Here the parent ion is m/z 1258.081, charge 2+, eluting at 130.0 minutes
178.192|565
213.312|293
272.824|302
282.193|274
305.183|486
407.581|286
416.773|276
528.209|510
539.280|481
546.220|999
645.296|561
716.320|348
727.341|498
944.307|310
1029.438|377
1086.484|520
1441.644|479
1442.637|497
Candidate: [Gln->pyro-Glu]-QAFTDVATGSLGQGLGAAC[Carbamidomethyl]GMAYTGK [0.90]
Mods: cyclisation to pyroglutamate on the N-terminus and carbamidomethylation on C19 | Matched intensity: 71% | Backbone bonds with an ion: 9 of 25 | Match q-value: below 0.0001 | From protein: Transketolase (TKT, P29401) | Protein positions: 115-140 | Taxon: Homo sapiens | Precursor neutral mass: 2514.147 Da
Peak labels: {"305.183": "y3+", "539.280": "y5+", "727.341": "y7+", "1029.438": "y10+", "1086.484": "y11+", "1441.644": "y15+", "546.220": "b5+", "645.296": "b6+", "716.320": "b7+", "528.209": "b5-H2O+", "1442.637": "y15+ iso1"}

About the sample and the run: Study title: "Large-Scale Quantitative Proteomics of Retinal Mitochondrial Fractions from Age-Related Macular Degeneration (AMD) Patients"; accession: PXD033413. The sample analysed here came from Homo sapiens. Sample details: material: retinal pigment epithelium, organelle-enriched fraction; clinical group: early AMD (Minnesota Grading System stage 2). The protein sample was treated with trypsin for digestion. Source instrument: Orbitrap Fusion Lumos.